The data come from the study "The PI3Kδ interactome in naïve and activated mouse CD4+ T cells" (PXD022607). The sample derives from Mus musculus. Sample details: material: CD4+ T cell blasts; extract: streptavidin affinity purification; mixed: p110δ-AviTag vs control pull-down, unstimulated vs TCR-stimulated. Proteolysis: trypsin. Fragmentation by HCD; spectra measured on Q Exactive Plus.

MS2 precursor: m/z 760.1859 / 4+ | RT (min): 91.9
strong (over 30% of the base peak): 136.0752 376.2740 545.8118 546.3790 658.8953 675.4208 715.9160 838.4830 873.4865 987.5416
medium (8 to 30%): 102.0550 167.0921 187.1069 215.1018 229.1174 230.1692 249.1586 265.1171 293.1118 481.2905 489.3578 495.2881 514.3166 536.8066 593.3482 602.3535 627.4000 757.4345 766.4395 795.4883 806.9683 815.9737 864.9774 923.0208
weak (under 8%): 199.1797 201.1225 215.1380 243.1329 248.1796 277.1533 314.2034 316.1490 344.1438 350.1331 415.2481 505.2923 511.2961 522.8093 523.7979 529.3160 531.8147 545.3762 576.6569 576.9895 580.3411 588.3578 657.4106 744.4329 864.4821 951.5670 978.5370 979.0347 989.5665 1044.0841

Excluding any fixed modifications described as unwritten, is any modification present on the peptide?
The answer is yes: a TMT 6/10/11-plex tag on the N-terminus, carbamidomethylation on H7 and a TMT 6/10/11-plex tag on K23.

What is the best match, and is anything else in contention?
(tmt)-GQVLPAH(cam)TLLNTVDVELIYEGIK(tmt) [90%]

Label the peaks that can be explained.
102.0550 -> imm(E), 136.0752 -> imm(Y), 187.1069 -> int. VD-28, 201.1225 -> int. TV, 215.1018 -> int. VD, 215.1380 -> int. TL, 229.1174 -> int. VE, 230.1692 -> tag ion, 243.1329 -> int. EL, 249.1586 -> int. IY-28, 265.1171 -> int. YE-28, 277.1533 -> int. IY, 293.1118 -> int. YE, 316.1490 -> int. TVD, 344.1438 -> int. DVE, 350.1331 -> int. YEG, 376.2740 -> y1, 415.2481 -> b2, 489.3578 -> y2, 495.2881 -> b7^2, 514.3166 -> b3, 536.8066 -> b8-18^2, 545.8118 -> b8^2, 546.3790 -> y3, 593.3482 -> b9-18^2, 602.3535 -> b9^2, 627.4000 -> b4, 657.4106 -> y4-18, 658.8953 -> b10^2, 675.4208 -> y4, 715.9160 -> b11^2, 757.4345 -> b12-18^2, 766.4395 -> b12^2, 795.4883 -> b6, 806.9683 -> b13-18^2, 815.9737 -> b13^2, 838.4830 -> y5, 864.4821 -> b14-18^2, 864.9774 -> b14-17^2, 873.4865 -> b14^2, 923.0208 -> b15^2, 951.5670 -> y6, 978.5370 -> b16-18^2, 979.0347 -> b16-17^2, 987.5416 -> b16^2, 989.5665 -> b7, 1044.0841 -> b17^2

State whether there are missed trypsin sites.
Zero.

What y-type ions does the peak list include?
y1, y2, y3, y4, y5 and y6.